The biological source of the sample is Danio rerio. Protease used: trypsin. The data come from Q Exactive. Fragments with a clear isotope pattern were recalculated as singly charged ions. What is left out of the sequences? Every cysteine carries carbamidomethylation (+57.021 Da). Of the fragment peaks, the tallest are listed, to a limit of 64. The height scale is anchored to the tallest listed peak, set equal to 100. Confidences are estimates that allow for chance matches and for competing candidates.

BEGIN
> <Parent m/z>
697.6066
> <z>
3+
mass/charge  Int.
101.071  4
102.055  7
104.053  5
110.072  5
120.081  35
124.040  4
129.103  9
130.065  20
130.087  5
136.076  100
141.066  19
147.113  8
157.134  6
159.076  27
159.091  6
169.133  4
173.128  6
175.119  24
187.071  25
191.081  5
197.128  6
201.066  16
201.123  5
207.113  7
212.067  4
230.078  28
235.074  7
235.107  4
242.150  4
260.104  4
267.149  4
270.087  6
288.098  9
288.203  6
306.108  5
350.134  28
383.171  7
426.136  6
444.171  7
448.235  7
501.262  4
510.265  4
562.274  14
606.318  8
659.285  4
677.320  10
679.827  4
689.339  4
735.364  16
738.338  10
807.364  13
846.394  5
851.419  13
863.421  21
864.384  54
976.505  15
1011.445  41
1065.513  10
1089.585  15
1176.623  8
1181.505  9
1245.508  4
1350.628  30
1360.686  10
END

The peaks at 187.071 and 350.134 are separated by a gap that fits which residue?
The gap comes to 163.063. The residue that fits is tyrosine (Y), residue mass 163.063.

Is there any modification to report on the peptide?
Yes, it carries oxidation on M7 and oxidation on M9.

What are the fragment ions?
175.119 is y1+ +R, 288.203 is y2+ +I, 448.235 is y3+ +C, 562.274 is y4+ +N, 807.364 is y6+ +MN, 864.384 is y7+ +G, 1011.445 is y8+ +F, 1245.508 is y10+ +SM(+15.99), 187.071 is b2+ +GE, 350.134 is b3+ +Y, 659.285 is y5-NH3+, 159.076 is a2+, 207.113 is int(YA-CO), 235.074 is int(M(+15.99)S), 235.107 is int(YA), 102.055 is immonium E, 104.053 is immonium M, 120.081 is immonium F, 136.076 is immonium Y

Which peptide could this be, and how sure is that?
GEYADYM(+15.99)SM(+15.99)FGMNNCIR - confident, 99%

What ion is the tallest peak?
For m/z 136.076, the assignment is immonium Y: the immonium ion of tyrosine.

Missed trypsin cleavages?
No missed cleavages.

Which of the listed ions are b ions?
b2 and b3.

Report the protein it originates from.
Crystallin, gamma M2d16 isoform X1 (crygm2d16, A0AB32TY76), residues 71 to 87 (other genes whose proteins hold it: 10).